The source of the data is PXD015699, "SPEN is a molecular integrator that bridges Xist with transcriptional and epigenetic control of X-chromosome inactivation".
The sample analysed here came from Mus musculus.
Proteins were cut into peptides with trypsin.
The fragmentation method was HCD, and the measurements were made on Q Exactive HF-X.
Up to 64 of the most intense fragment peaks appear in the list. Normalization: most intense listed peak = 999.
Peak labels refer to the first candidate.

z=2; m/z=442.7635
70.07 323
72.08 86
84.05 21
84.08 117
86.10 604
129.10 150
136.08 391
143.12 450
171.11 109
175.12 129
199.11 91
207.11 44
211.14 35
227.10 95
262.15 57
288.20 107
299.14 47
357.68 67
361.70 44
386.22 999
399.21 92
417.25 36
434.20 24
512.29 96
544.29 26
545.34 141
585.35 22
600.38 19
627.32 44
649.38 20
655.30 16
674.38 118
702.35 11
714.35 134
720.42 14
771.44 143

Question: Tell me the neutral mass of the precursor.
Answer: Result 883.512 Da; calc: (m/z − 1.00728) × 2.

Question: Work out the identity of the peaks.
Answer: y6++ at 386.22 | L/I immonium at 86.10 | P immonium at 70.07 | y6+ at 771.44 | y4+ at 545.34 | y1+ at 175.12 | y5+ at 674.38 | K-NH3 immonium at 84.08 | y2+ at 288.20 | internal-PE at 227.10 | internal-PE-CO at 199.11 | y3+ at 417.25 | b2+ at 211.14 | E-H2O immonium at 84.05

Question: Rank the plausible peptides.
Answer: IPEKELR, 98%
Probably mixed in: GLSDIHSR/2 at m/z 442.73, with b2+ at 171.11 | y2+ at 262.15 | y3+ at 399.21 | y4+ at 512.29 | y5+ at 627.32 | y6+ at 714.35